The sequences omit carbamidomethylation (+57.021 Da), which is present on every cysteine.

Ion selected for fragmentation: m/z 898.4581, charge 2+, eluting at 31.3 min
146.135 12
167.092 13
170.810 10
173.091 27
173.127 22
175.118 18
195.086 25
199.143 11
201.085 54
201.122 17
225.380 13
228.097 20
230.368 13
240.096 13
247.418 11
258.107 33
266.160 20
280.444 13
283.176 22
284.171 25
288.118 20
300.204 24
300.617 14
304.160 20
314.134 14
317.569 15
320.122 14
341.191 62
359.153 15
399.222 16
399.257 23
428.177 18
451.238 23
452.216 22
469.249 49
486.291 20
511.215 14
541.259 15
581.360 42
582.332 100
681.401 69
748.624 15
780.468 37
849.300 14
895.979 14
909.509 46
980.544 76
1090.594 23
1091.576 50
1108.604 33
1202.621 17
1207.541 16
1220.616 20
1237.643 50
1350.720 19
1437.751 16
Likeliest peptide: AEGTSLEQAEVVLQGHK
How sure: confident, 99%
Calculated monoisotopic mass: 1794.9112 Da
Precursor mass error: -5.3 ppm
Bonds covered: 14 of 16
Protein's organism: Flavobacterium johnsoniae
Precursor neutral mass: 1794.902 Da
Specificity: one end was not made by the enzyme
Order not fixed by the main ion series: A1-E2, H16-K17
Ions assigned:
146.135 12 none
167.092 13 int GH-CO
170.810 10 none
173.091 27 a(2)
173.127 22 int SL-CO
175.118 18 none
195.086 25 int GH
199.143 11 int VV
201.085 54 b(2)
201.122 17 int SL
225.380 13 none
228.097 20 none
230.368 13 none
240.096 13 b(3)-H2O
247.418 11 none
258.107 33 b(3)
266.160 20 y(2)-H2O
280.444 13 none
283.176 22 none
284.171 25 y(2)
288.118 20 int EGT
300.204 24 none
300.617 14 none
304.160 20 none
314.134 14 none
317.569 15 none
320.122 14 none
341.191 62 y(3)
359.153 15 b(4)
399.222 16 int AEVV
399.257 23 none
428.177 18 b(5)-H2O
451.238 23 y(4)-H2O
452.216 22 none
469.249 49 y(4)
486.291 20 none
511.215 14 none
541.259 15 b(6)-H2O
581.360 42 none
582.332 100 y(5)
681.401 69 y(6)
748.624 15 none
780.468 37 y(7)
849.300 14 none
895.979 14 none
909.509 46 y(8)
980.544 76 y(9)
1090.594 23 y(10)-H2O
1091.576 50 y(10)-NH3
1108.604 33 y(10)
1202.621 17 none
1207.541 16 none
1220.616 20 y(11)-NH3
1237.643 50 y(11)
1350.720 19 y(12)
1437.751 16 y(13)

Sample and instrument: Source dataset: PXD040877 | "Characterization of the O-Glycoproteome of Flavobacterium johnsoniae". The sample derives from Flavobacterium johnsoniae UW101. Digestion enzyme: trypsin. Mass spectrometer: Orbitrap Fusion Lumos.